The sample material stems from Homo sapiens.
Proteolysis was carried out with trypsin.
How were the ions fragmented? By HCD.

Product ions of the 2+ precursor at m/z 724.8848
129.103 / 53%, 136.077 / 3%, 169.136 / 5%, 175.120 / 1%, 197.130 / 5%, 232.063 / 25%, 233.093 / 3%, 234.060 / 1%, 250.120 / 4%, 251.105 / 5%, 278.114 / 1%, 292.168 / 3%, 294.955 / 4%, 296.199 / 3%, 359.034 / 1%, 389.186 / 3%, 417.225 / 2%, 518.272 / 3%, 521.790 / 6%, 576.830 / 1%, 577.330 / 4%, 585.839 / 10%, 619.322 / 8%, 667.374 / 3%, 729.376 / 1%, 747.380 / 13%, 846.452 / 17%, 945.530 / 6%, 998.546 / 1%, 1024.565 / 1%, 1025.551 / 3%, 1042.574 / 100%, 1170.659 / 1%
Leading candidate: N[Deamidated]YKPVVQTTGNAR
ID confidence: confident, 98%
Modified residues: deamidation on N1
Molecular formula: C62H101N19O21
Theoretical neutral mass: 1447.7419 Da
Precursor mass error: +9.0 ppm
Intensity explained: 69%
Protein match: Neutral cholesterol ester hydrolase 1 (NCEH1, Q6PIU2)
Identified fragments:
m/z 136.08: imm. Y
m/z 169.14: PV-CO internal
m/z 175.12: y1+
m/z 197.13: PV internal
m/z 251.11: a2+
m/z 292.17: YK internal
m/z 296.20: PVV internal
m/z 389.19: b3-H2O+
m/z 417.23: y4+
m/z 518.27: y5+
m/z 521.79: y10++
m/z 576.83: y11-H2O++
m/z 577.33: y11-NH3++
m/z 585.84: y11++
m/z 619.32: y6+
m/z 667.37: y12++
m/z 729.38: y7-H2O+
m/z 747.38: y7+
m/z 846.45: y8+
m/z 945.53: y9+
m/z 1024.57: y10-H2O+
m/z 1025.55: y10-NH3+
m/z 1042.57: y10+
m/z 1170.66: y11+